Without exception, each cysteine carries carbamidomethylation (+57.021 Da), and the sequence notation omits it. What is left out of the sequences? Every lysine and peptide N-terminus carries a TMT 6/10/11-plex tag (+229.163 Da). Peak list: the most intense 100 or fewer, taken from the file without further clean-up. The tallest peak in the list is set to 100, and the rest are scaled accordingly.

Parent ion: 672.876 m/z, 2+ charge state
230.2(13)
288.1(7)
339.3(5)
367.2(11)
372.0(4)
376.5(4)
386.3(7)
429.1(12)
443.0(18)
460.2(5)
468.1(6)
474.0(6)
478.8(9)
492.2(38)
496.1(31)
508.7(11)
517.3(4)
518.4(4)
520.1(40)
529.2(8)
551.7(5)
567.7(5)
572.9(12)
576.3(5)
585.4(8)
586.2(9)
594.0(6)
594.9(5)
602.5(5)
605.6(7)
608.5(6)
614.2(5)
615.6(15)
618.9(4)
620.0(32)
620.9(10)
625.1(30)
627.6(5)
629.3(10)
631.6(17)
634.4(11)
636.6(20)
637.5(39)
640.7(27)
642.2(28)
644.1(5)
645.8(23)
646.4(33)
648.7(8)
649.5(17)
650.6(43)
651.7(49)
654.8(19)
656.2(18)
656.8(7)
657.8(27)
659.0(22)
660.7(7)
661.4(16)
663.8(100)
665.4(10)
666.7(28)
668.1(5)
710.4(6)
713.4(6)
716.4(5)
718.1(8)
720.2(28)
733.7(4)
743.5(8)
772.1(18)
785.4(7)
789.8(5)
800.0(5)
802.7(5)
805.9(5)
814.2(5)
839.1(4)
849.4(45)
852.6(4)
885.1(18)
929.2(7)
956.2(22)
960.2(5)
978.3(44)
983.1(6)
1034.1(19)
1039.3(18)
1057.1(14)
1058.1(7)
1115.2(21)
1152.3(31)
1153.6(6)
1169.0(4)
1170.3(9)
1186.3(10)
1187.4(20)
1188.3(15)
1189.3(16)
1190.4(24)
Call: HEEFIATIR, probability 0.99
PTMs: only the fixed ones
Formula: C58[13C]4H98N15[15N]O17
Backbone bonds with an ion: 7 of 8
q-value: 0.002
Protein match: Zinc finger C2HC domain-containing protein 1A (Zc2hc1a, Q8BJH1)
Taxon: Mus musculus
Observed mass: 1343.737 Da
Peaks accounted for:
- 288.1: y2 +IR
- 460.2: y4 +AT
- 720.2: y6 +FI
- 849.4: y7 +E
- 978.3: y8 +E
- 367.2: b1 +H
- 496.1: b2 +E
- 625.1: b3 +E
- 772.1: b4 +F
- 956.2: b6 +IA
- 372.0: y3-NH3
- 1039.3: b7-H2O
- 468.1: a2
- 443.0: y4-NH3 or b5(2+)
- 663.8: p-H2O(2+)

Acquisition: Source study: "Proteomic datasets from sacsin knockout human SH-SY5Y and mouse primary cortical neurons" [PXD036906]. Biological source: Mus musculus. Enzyme: trypsin. Precursors were fragmented using CID. Expect fragment mass errors of up to 0.5 m/z.